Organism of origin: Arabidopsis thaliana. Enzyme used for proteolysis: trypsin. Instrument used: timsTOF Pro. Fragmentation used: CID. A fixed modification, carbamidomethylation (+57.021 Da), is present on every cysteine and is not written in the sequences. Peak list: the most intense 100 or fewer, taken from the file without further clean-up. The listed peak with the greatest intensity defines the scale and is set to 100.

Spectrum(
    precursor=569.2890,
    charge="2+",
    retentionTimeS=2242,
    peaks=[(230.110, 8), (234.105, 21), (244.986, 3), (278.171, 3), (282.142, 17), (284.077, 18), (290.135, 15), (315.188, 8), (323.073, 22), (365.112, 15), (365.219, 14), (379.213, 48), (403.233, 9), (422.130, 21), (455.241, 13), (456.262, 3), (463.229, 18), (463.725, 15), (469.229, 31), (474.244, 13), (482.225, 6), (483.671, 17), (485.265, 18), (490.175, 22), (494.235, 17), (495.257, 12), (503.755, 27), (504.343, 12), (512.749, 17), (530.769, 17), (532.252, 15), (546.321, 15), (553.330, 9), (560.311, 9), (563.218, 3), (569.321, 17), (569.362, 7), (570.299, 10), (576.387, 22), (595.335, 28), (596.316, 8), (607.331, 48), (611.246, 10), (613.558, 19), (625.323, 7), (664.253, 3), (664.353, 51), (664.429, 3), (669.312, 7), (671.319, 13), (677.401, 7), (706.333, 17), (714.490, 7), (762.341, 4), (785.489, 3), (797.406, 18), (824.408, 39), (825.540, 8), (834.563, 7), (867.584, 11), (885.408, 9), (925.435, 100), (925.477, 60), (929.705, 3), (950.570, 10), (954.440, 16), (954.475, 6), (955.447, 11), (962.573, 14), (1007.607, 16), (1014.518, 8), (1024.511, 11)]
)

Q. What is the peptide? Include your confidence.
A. LVTCGLDFGR
P(correct): 0.99

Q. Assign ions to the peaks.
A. 379.21 (y3) | 494.24 (y4) | 607.33 (y5) | 664.35 (y6) | 925.44 (y8) | 1024.51 (y9) | 512.75 (y9++) | 474.24 (b4) | 503.76 (y9-H2O++)

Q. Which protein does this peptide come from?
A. 25S rRNA (cytosine-C(5))-methyltransferase NOP2A (NOP2A, Q9FG73), residues 516 to 525 (not unique: other genes encoding it, 2).

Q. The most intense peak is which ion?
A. That's y8 at m/z 925.435, in other words the last 8 residues (TCGLDFGR), charge 1+.